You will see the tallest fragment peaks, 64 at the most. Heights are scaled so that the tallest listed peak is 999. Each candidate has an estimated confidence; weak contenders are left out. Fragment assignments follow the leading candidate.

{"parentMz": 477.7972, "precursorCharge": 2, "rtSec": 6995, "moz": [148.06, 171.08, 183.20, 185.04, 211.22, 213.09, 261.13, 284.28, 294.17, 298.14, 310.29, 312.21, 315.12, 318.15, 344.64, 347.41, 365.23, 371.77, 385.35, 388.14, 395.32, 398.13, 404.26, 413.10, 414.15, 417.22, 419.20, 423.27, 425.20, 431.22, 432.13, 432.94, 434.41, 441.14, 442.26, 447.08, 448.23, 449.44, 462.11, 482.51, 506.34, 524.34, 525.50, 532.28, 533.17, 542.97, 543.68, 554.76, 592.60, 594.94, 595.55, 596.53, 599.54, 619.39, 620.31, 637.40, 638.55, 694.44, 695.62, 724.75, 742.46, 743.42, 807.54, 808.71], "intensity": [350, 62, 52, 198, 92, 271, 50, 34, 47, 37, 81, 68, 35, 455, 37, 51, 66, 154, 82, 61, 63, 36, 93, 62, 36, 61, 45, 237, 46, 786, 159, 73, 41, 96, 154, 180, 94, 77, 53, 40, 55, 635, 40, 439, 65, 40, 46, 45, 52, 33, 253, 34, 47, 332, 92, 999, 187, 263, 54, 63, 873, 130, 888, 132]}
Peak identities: {"y_1": 148.06, "a_2": 185.04, "b_2": 213.09, "y_2": 261.13, "b_3": 310.29, "y_3": 318.15, "a_4": 395.32, "b_4": 423.27, "y_4": 431.22, "y_4 13C": 432.13, "b_5-18": 506.34, "b_5": 524.34, "b_5 13C": 525.50, "y_5": 532.28, "y_5 13C": 533.17, "b_6-18": 619.39, "b_6-18 13C": 620.31, "b_6": 637.40, "b_6 13C": 638.55, "b_7": 694.44, "b_7 13C": 695.62, "y_7": 742.46, "y_7 13C": 743.42, "b_8": 807.54, "b_8 13C": 808.71}
Suggested sequence: VIPLTLGIE (near certain, 99%)
Elemental formula: C45H79N9O13
Calculated monoisotopic mass: 953.5797 Da
Precursor mass error: +0.1 ppm
Intensity explained: 75%
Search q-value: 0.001
From protein: Endoplasmic reticulum chaperone BiP (bip1, P36604)
Protein's organism: Schizosaccharomyces pombe
Specificity: one end was not made by the enzyme
Order taken from the database: V1-I2

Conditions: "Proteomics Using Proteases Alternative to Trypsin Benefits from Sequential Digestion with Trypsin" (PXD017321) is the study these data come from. The sample analysed here came from Schizosaccharomyces pombe OY26. Sample details: strain: oy26; material: whole cell lysate; extract: in-gel digest with GluC. Enzyme: Glu-C. Instrument and fragmentation method: LTQ Orbitrap Elite, CID. Expect fragment mass errors of up to 0.5 m/z.